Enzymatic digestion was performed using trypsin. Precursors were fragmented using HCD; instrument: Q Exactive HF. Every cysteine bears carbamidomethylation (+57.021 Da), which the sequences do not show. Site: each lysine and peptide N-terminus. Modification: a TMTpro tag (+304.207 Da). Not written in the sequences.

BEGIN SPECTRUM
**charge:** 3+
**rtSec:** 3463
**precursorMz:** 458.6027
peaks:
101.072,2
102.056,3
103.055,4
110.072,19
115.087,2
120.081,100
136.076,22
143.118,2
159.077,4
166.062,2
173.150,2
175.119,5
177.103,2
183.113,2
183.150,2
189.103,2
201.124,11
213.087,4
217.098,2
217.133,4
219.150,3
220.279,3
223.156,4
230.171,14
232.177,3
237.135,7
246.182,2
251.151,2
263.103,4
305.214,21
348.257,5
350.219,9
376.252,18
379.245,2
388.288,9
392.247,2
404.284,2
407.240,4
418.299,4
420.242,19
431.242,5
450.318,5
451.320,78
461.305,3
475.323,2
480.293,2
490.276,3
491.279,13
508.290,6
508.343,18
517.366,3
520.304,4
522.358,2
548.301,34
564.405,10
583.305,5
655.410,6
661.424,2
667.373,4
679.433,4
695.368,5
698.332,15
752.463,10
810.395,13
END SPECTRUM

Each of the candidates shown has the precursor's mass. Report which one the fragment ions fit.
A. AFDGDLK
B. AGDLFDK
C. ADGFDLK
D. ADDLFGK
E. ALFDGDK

ADGFDLK, candidate C.

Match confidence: 98%
Identified fragments:
451.320 → y1
564.405 → y2
679.433 → y3
376.252 → b1
491.279 → b2
548.301 → b3
695.368 → b4
810.395 → b5
661.424 → y3-18
348.257 → a1
520.304 → a3
667.373 → a4
263.103 → int FD
120.081 → Imm-F
305.214 → whole tag